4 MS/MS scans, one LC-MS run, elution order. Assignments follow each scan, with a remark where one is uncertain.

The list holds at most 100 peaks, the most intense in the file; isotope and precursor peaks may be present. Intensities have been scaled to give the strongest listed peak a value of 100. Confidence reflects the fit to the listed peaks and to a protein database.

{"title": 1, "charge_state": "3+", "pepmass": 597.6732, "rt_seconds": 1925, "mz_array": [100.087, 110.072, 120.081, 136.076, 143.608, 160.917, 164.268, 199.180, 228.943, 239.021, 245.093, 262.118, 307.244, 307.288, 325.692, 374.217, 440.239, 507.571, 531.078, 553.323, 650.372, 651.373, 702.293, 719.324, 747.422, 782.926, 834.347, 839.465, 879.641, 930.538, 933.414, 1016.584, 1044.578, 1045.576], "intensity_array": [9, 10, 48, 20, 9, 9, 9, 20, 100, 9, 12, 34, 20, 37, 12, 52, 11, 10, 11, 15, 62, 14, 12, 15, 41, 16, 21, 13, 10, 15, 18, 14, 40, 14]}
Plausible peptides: {"IIVRPTYSNPPLHGAR": 0.90}
Modifications: none
Elemental formula: C81H131N25O21
Assigned peaks:
110.07	imm(H)
136.08	imm(Y)
199.18	a2+
325.69	y6++
374.22	y7++
440.24	y4+
553.32	y5+
650.37	y6+
651.37	y6+ isotope
747.42	y7+
782.93	y14++
839.47	y15++
930.54	b8+
1016.58	a9+
1044.58	b9+
1045.58	b9+ isotope

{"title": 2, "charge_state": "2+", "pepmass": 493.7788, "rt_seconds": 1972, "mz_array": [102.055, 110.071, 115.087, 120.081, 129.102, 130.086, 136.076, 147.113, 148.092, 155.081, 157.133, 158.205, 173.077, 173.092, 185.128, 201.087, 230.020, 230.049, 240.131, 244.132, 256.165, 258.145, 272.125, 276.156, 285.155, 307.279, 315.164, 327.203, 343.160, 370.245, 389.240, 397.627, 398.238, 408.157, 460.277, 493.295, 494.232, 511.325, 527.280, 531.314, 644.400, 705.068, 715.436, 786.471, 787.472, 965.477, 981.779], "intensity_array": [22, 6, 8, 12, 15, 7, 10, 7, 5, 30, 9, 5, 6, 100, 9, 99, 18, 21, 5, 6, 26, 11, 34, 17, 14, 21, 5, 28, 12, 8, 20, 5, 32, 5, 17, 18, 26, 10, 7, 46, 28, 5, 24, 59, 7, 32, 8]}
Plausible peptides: {"AEAAIAALEK": 0.50, "AEAAIAAIEK": 0.50}
Assigned peaks, assuming the first:
102.06	imm(E)
129.10	y1-H2O+
130.09	y1-NH3+
147.11	y1+
157.13	internal AI-CO
173.09	a2+
185.13	internal AI
201.09	b2+
244.13	a3+
256.17	internal AAI
258.15	y2-H2O+
272.13	b3+
276.16	y2+
315.16	a4+
327.20	internal AAIA
343.16	b4+
389.24	y3+
460.28	y4+
527.28	b6+
531.31	y5+
644.40	y6+
715.44	y7+
786.47	y8+
787.47	y8+ isotope

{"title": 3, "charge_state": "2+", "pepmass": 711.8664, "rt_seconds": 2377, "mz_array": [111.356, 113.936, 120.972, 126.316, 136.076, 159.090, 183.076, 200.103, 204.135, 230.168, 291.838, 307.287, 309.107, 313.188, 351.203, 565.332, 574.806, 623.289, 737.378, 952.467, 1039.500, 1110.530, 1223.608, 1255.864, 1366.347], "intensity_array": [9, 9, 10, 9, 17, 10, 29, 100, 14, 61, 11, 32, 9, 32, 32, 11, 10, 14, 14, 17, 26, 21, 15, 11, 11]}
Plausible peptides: {"AQLASNTGDTIFGK": 0.99}
Modifications: none
Elemental formula: C61H99N17O22
Protein match: Putative zinc-binding protein of the histidine triad hit family (A0A0K8R5P4)
Organism: Ixodes ricinus
Assigned peaks:
183.08	b2-NH3+
200.10	b2+
204.14	y2+
313.19	b3+
351.20	y3+
565.33	y5+
737.38	y7+
952.47	y9+
1039.50	y10+
1110.53	y11+
1223.61	y12+

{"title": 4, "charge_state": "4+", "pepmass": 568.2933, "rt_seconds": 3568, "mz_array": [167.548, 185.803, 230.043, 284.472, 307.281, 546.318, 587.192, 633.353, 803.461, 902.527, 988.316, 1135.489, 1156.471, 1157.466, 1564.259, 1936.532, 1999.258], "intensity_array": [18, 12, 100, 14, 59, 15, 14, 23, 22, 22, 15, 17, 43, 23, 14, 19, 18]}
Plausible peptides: {"SGETEDHTIADIVVGLSTGQIK": 0.60}
Assigned peaks:
546.32	y5+
633.35	y6+
803.46	y8+
902.53	y9+
1156.47	b11+
1157.47	b11+ isotope

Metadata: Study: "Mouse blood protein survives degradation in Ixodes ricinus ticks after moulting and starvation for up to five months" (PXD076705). Sample source (organism): Ixodes ricinus. The study asks whether mouse blood proteins taken up by Ixodes ricinus larvae persist through moulting into nymphs and during later starvation, which is relevant to alpha-Gal sensitisation by ticks. Larvae were fed on mice and moulted into nymphs, and pooled nymphs were analysed at 0, 10 and 20 weeks of starvation. Unfed larvae served as the negative control. Sample conditions: material: whole tick protein extract (pooled ticks). Proteins were subjected to digestion with trypsin. Instrument = Q Exactive HF; fragmentation = HCD.